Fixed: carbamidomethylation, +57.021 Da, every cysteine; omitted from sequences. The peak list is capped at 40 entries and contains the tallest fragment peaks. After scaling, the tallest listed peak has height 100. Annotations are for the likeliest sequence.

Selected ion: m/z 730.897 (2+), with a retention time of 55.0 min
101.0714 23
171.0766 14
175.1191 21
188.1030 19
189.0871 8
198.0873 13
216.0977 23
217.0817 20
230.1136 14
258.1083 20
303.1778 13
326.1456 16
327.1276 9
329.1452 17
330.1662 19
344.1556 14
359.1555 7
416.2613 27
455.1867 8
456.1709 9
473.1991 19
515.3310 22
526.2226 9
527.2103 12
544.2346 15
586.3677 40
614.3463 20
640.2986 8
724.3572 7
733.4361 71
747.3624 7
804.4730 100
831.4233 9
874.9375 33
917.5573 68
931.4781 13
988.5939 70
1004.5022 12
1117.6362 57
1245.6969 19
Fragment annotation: 101.0714 (Imm-Q), 175.1191 (y_1), 188.1030 (a_2), 198.0873 (b_2-H2O), 216.0977 (b_2), 230.1136 (int(TQ)), 258.1083 (int(QE)), 303.1778 (y_2), 326.1456 (b_3-H2O), 327.1276 (b_3-NH3), 329.1452 (int(QEA)), 344.1556 (b_3), 359.1555 (int(TQE)), 416.2613 (y_3), 455.1867 (b_4-H2O), 456.1709 (b_4-NH3), 473.1991 (b_4), 515.3310 (y_4), 526.2226 (b_5-H2O), 527.2103 (b_5-NH3), 544.2346 (b_5), 586.3677 (y_5), 614.3463 (y_11-H2O^2), 640.2986 (b_6-NH3), 733.4361 (y_6), 804.4730 (y_7), 917.5573 (y_8), 988.5939 (y_9), 1117.6362 (y_10), 1245.6969 (y_11)
Top candidate: NTQEALAFAVLQR [confident, 99%]
PTMs: none; Backbone bonds with an ion: 11 of 12; Measured neutral mass: 1459.779 Da

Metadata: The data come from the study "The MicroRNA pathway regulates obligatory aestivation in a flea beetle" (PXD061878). Species of origin: Psylliodes chrysocephalus. Peptides were generated by digestion with trypsin. For these measurements the instrument was Q Exactive and fragmentation was done by HCD.